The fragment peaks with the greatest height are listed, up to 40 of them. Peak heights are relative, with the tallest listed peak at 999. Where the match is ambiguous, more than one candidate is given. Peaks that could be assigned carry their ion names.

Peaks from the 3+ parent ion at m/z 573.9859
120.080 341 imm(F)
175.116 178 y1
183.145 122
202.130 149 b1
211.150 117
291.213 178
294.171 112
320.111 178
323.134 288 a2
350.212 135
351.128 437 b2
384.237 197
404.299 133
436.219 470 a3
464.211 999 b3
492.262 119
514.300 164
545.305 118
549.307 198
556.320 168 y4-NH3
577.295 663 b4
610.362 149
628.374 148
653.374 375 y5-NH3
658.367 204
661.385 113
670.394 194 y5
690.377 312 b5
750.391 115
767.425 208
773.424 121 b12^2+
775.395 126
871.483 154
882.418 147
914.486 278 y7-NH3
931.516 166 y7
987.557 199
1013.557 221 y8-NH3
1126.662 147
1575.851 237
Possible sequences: {"[iTRAQ4plex]-GC[Methylthio]LILVFNPLRER": "high, 99%"}
Molecular formula: C74[13C]3H130N21[15N]O18S2; Theoretical neutral mass: 1718.9446 Da; Error: -5.1 ppm; Explained intensity: 59%; Backbone bonds with an ion: 8 of 12; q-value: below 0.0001; Protein: CbbBc protein (DN052_07920, A0A2W1K411); Position in protein: 238-250; Neutral mass: 1718.936 Da

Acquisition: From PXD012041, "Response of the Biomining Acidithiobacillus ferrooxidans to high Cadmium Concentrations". Sample species: Acidithiobacillus ferrooxidans ATCC 53993. Cells washed, sonicated; proteins precipitated, reduced (TCEP), alkylated (MMTS), trypsin-digested, iTRAQ 4-plex labelled (114 control, 115 adapted 100 mM CdSO4, 116 75 mM CdSO4 shock), pooled; nanoLC C18 250 min gradient, TripleTOF 5600 IDA. Recorded for this sample: strain: ATCC 53993; material: cells; itraq mix: control (114), adapted to 100 mM CdSO4 (115), 60 min shock in 75 mM CdSO4 (116). Proteins were digested with trypsin. Acquired on TripleTOF 5600.